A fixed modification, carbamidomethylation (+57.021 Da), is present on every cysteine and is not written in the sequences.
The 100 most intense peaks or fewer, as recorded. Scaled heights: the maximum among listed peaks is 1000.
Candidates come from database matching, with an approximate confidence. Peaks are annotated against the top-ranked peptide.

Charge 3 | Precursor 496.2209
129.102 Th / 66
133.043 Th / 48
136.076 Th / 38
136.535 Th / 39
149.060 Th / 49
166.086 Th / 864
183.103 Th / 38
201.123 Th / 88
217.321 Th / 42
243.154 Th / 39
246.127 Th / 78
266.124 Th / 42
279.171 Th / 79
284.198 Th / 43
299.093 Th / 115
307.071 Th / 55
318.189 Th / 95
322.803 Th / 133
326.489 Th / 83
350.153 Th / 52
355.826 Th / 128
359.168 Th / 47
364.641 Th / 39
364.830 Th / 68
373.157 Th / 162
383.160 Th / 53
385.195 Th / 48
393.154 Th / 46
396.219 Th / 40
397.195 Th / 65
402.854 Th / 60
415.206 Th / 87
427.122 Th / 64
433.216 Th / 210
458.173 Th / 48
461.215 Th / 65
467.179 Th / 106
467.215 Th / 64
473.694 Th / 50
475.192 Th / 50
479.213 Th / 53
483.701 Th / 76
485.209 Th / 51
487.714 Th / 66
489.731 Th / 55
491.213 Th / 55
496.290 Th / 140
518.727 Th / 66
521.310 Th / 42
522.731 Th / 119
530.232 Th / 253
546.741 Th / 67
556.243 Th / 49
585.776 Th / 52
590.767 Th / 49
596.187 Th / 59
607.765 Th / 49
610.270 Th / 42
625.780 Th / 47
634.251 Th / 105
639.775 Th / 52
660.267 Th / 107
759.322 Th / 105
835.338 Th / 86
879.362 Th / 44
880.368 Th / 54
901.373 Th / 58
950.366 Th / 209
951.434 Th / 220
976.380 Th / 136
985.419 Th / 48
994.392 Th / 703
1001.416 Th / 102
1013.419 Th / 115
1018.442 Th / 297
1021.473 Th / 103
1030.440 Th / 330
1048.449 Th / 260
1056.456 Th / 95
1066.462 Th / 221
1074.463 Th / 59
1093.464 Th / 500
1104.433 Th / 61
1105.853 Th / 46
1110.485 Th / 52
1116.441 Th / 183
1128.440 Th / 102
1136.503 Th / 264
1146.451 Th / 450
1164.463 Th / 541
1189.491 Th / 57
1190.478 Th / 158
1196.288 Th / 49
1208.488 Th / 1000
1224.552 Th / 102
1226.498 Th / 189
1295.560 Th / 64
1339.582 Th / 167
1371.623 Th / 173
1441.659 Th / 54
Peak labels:
ion	m/z
y1	166.086
y2	279.171
b3	359.168
internal-SRGN	415.206
internal-TVE[Cation:Ca]V	467.179
b5	530.232
y6	759.322
b9-H2O	976.380
b9	994.392
b10	1093.464
y10-H2O	1110.485
b11-H2O	1190.478
b11	1208.488
y12	1371.623
Possible identities:
1. DSRGNPTVEVDLF, carrying a calcium ion in place of two protons (+37.947 Da) at an undetermined site | 90%
Protein: Enolase (enol-1, Q27527)
Taxon: Caenorhabditis elegans
Precursor neutral mass: 1485.641 Da

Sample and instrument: Species: Caenorhabditis elegans. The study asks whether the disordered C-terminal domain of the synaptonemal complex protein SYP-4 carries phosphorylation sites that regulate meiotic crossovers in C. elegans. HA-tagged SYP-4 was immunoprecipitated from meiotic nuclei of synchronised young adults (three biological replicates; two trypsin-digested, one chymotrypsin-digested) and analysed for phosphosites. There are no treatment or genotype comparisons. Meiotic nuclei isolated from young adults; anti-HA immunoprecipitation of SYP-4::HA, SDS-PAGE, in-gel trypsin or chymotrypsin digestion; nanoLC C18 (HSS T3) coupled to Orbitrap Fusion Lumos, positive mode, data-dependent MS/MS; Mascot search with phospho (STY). Experimental condition: strain: syp-4::ha(ie29); gfp::cosa-1(meIs8); genotype: HA-tagged SYP-4, GFP-tagged COSA-1; material: meiotic nuclei from germline; time: young adult (48 hours after L1); medium: peptone-enriched nematode growth medium with E. coli OP50; treatment: bait: anti-HA antibody (SYP-4::HA); extract: anti-HA immunoprecipitation, in-gel digestion. Peptides were produced with chymotrypsin as the protease.